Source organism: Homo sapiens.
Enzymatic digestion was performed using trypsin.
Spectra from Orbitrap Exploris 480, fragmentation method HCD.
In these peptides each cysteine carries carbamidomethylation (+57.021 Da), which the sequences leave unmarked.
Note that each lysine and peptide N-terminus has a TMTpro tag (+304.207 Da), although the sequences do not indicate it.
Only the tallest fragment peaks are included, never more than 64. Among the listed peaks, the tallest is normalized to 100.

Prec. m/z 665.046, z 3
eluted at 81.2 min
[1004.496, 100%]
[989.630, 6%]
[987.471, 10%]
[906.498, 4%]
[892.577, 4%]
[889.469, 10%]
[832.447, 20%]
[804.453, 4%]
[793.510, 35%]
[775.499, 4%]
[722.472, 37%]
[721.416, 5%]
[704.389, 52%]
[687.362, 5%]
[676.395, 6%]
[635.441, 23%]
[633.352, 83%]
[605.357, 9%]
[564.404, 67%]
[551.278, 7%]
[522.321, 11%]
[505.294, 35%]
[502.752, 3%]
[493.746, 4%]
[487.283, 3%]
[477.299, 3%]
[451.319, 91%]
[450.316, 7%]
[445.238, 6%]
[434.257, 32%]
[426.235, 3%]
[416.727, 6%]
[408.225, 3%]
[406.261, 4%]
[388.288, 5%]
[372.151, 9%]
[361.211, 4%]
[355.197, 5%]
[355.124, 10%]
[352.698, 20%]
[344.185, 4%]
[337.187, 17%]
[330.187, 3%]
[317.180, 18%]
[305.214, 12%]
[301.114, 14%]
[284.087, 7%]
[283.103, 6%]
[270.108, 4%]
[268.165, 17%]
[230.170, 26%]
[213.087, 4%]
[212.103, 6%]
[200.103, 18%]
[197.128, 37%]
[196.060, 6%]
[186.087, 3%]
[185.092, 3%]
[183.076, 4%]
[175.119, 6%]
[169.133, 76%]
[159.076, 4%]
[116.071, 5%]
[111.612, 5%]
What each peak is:
mz,ion
451.32,y1 +K
564.40,y2 +I
635.44,y3 +A
722.47,y4 +S
793.51,y5 +A
892.58,y6 +V
989.63,y7 +P
434.26,b1 +E
505.29,b2 +A
633.35,b3 +Q
704.39,b4 +A
832.45,b5 +Q
889.47,b6 +G
1004.50,b7 +D
775.50,y5-18
487.28,b2-18
687.36,b4-17
987.47,b7-17
406.26,a1
477.30,a2
605.36,a3
676.40,a4
804.45,a5
159.08,internal-AS
169.13,internal-PV-28
185.09,internal-DP-28
186.09,internal-QG
197.13,internal-PV
200.10,internal-AQ
213.09,internal-DP
268.17,internal-PVA
270.11,internal-GDP
301.11,internal-QGD
355.20,internal-PVAS
372.15,internal-AQGD
426.24,internal-PVASA
305.21,intact tag
Sequence: EAQAQGDPVASAIK
Certainty: 99%
Modifications: only the fixed ones
Explained intensity: 81%
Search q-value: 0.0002
Measured neutral mass: 1992.116 Da